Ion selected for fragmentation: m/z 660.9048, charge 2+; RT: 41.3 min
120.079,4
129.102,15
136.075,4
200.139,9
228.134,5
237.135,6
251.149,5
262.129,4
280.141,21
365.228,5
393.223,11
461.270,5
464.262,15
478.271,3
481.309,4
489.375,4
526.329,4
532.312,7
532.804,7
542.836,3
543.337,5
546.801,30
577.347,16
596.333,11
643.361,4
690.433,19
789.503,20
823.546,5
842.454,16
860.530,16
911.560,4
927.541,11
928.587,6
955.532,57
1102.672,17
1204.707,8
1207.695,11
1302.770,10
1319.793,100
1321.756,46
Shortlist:
1) AAHLALLVAKNIS [0.99]
Modified residues: none
Monoisotopic mass: 1319.7925 Da
Precursor error: +1.9 ppm
Matched intensity: 31%
Bonds covered: 8 of 12
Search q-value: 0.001
Taxon: Homo sapiens
Neutral mass: 1319.795 Da
Assignments: 262.129 b3-H2O, 280.141 b3, 365.228 a4, 393.223 b4, 461.270 y4, 464.262 b5, 532.312 y5, 542.836 b11-H2O 2+, 543.337 b11-NH3 2+, 577.347 b6, 690.433 b7, 789.503 b8, 860.530 b9, 911.560 y9-NH3, 928.587 y9, 1102.672 b11

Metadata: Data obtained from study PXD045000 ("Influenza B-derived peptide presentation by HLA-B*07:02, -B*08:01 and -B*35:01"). The origin of the sample is Homo sapiens. The study identifies influenza B virus peptides presented by HLA-B*07:02, -B*08:01 and -B*35:01, using C1R B-lymphoblastoid cells transfected with each allele, infected with influenza B or left uninfected, and profiling HLA class I immunopeptidomes. This deposit holds the uninfected C1R.B*07:02 and C1R.B*35:01 samples, each split into 9 peptide fraction pools. Sample details: strain: C1R.B*07:02; material: B-lymphoblastoid cells; genotype: transfected with HLA-B*07:02; treatment: uninfected; extract: HLA class I peptides immunopurified with W6/32 antibody; fraction: pool 3. The analysis was done without digesting the sample with a protease. Instrument = Q Exactive.